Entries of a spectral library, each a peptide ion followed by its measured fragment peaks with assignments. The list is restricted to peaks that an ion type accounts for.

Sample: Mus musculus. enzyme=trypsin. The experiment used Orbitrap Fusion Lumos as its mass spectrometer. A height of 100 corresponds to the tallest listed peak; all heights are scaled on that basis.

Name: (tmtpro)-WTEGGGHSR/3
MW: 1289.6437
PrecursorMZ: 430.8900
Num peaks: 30
102.06 71 immonium E
110.07 100 immonium H
112.09 8 immonium R-17
158.09 7 y1-17
159.09 13 immonium W
167.09 5 internal GH-28
175.12 27 y1
195.09 6 internal GH
200.11 16 y3^2
225.10 5 internal HS
228.62 16 y4^2
257.13 14 y5^2
262.15 27 y2
285.64 16 y6^2
305.22 40 tag ion
309.13 12 internal GGGH
341.16 10 y7-18^2
399.21 15 y3
456.23 14 y4
463.30 45 a1
491.30 63 b1
513.26 23 y5
552.27 5 y6-18
553.25 16 y6-17
570.28 98 y6
574.33 38 b2-18
592.35 27 b2
681.31 17 y7-18
699.32 28 y7
800.37 11 y8
Assignment confidence: 99%

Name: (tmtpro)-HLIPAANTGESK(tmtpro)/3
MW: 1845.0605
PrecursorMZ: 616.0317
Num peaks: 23
102.06 6 immonium E
110.07 22 immonium H
141.10 17 internal PA-28
169.10 40 internal PA
216.10 7 internal NT
221.64 8 b1^2
240.14 21 internal PAA
278.18 10 b2^2
305.22 18 tag ion
334.73 8 b3^2
354.18 9 internal PAAN
413.24 10 y5^2
414.28 13 a1
418.77 7 b5^2
442.28 100 b1
451.32 23 y1
527.36 13 a2
538.35 41 y2
555.36 87 b2
640.45 10 a3
667.40 13 y3
668.44 58 b3
724.42 26 y4
Assignment confidence: 99%

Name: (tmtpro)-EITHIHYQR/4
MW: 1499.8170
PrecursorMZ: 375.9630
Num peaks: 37
102.06 19 immonium E
110.07 100 immonium H
112.09 5 immonium R-17
136.08 23 immonium Y
158.09 7 y1-17
175.12 34 y1
211.12 5 internal TH-28
221.10 6 internal TH-18
223.16 26 internal HI-28
239.11 36 internal TH
251.15 15 internal HI
273.13 4 internal HY-28
286.15 10 y2-17
301.13 8 internal HY
302.16 13 y4^2
303.18 12 y2
305.22 47 tag ion
334.19 5 internal ITH-18
352.20 12 internal ITH
358.69 3 y5^2
406.26 23 a1
414.21 3 internal IHY
427.23 12 y6^2
434.26 82 b1
449.22 5 y3-17
466.24 31 y3
477.75 7 y7^2
519.35 3 a2
547.35 15 b2
586.27 9 y4-17
603.30 65 y4
630.38 4 b3-18
648.39 7 b3
699.36 3 y5-17
716.39 45 y5
785.45 3 b4
853.45 4 y6
Assignment confidence: 99%